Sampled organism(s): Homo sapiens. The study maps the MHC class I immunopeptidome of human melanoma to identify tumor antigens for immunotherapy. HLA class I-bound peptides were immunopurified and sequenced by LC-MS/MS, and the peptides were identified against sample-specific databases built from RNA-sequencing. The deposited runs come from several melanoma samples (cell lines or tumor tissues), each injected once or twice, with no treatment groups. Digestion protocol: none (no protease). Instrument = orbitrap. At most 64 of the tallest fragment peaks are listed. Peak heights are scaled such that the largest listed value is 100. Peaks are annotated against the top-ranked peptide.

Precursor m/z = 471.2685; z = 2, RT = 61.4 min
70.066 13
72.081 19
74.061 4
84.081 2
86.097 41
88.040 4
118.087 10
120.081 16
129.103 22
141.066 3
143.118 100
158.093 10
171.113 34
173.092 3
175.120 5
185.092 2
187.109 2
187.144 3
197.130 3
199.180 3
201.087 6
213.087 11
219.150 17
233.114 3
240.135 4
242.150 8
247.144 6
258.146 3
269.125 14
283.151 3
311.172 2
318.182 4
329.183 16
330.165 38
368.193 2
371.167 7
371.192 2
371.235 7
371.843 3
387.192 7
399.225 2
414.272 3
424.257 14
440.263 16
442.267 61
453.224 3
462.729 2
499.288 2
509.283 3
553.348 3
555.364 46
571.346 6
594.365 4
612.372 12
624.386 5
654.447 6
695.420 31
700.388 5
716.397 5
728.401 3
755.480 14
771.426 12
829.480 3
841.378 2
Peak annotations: y1 (118.087); y2 (233.114); y3 (330.165); y5 (571.346); y6 (700.388); y7 (771.426); b2 (171.113); b3 (242.150); b4 (371.192); b5 (499.288); b6 (612.372); b6-H2O (594.365); a2 (143.118); int AE-CO (173.092); int PD-CO (185.092); int AE (201.087); int PD (213.087); int EK-H2O (240.135); int EK (258.146); int AEK-H2O (311.172); int AEK (329.183); int LAEK (442.267); P immonium (70.066); V immonium (72.081); K-NH3 immonium (84.081); L/I immonium (86.097); D immonium (88.040)
Putative peptide: GLAEKIPDV
P(correct): 99%
Calculated monoisotopic mass: 940.5229 Da | Mass error: -0.5 ppm | Explained intensity: 58% | Cleavages seen: 7 of 8 | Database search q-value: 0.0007 | Source protein: Dual specificity testis-specific protein kinase 2 (TESK2, Q96S53) | Observed mass: 940.522 Da | Order taken from the database: G1-L2